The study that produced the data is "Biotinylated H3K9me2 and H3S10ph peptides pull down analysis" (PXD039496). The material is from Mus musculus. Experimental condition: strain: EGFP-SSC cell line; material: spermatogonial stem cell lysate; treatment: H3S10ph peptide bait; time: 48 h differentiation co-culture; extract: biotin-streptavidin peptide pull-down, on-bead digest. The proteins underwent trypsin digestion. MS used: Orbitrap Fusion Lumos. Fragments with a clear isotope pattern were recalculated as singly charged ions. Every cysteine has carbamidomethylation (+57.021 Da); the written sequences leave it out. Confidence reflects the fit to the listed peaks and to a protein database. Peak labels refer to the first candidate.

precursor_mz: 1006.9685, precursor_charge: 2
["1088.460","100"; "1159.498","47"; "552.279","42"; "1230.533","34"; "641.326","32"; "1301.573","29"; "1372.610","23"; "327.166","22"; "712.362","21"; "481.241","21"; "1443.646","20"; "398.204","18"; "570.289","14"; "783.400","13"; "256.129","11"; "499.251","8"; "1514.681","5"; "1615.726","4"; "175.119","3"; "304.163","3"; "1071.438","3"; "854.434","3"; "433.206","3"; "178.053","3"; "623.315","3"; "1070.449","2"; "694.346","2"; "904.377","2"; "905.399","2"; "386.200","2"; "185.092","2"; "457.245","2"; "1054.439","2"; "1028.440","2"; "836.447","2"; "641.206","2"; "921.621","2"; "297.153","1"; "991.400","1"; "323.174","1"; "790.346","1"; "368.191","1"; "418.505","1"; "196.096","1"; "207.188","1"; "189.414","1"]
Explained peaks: y1+ = 175.119, b2+ = 185.092, b3+ = 256.129, y2+ = 304.163, b4+ = 327.166, b5+ = 398.204, y3+ = 433.206, b6-H2O+ = 481.241, b6+ = 499.251, b7-H2O+ = 552.279, b7+ = 570.289, b8-H2O+ = 623.315, b8+ = 641.326, b9-H2O+ = 694.346, b9+ = 712.362, b10+ = 783.400, b11+ = 854.434, y10+ = 904.377, y11+ = 991.400, y12-H2O+ = 1070.449, y12-NH3+ = 1071.438, y12+ = 1088.460, y13+ = 1159.498, y14+ = 1230.533, y15+ = 1301.573, y16+ = 1372.610, y17+ = 1443.646, y18+ = 1514.681, y19+ = 1615.726
Peptide: [Acetyl]-AAAAATAAAAAAPSGGGGGGEEER, secure
PTMs: acetylation on the N-terminus | Monoisotopic mass: 2011.9195 Da | Mass error: +1.5 ppm | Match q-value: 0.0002 | Neutral mass: 2011.922 Da